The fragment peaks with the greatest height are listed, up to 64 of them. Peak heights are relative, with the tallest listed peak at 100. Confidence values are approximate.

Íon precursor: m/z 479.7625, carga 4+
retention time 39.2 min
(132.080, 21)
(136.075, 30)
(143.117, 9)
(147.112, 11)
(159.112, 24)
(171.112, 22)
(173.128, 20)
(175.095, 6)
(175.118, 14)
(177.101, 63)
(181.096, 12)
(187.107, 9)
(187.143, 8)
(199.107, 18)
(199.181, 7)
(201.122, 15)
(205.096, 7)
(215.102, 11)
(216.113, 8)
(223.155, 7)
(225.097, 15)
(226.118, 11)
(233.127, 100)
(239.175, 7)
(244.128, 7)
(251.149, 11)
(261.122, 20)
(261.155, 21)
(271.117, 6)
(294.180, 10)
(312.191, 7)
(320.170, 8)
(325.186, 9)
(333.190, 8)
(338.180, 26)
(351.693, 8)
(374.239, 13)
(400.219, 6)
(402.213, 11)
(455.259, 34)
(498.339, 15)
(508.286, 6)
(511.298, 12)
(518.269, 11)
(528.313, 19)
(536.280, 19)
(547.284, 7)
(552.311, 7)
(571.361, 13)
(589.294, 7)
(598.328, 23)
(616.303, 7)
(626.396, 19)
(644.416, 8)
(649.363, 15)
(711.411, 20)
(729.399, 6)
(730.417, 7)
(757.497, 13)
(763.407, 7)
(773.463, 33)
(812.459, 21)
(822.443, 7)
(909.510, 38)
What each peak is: 147.112 y1; 261.155 y2; 374.239 y3; 511.298 y4; 598.328 y5; 711.411 y6; 812.459 y7; 909.510 y8; 455.259 y8++; 205.096 b1; 333.190 b2; 547.284 b4; 244.128 y2-NH3; 177.101 a1; 294.180 PTI-H2O internal; 312.191 PTI internal; 320.170 ISH-H2O internal; 338.180 ISH internal; 536.280 PTISH internal; 649.363 PTISHI internal; 136.075 imm Y
Peptide: (+57.02)-FKVDLSPYPTISHINK
Estimated confidence: high, 90%
Chemical formula: C89H138N22O25
Theoretical neutral mass: 1915.0203 Da
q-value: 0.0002
Observed mass: 1915.021 Da
Residues the ladder does not order: V3-D4, L5-Y8

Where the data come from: The sample: genotype: wild type. The proteins underwent trypsin digestion. Fragmentation technique: HCD.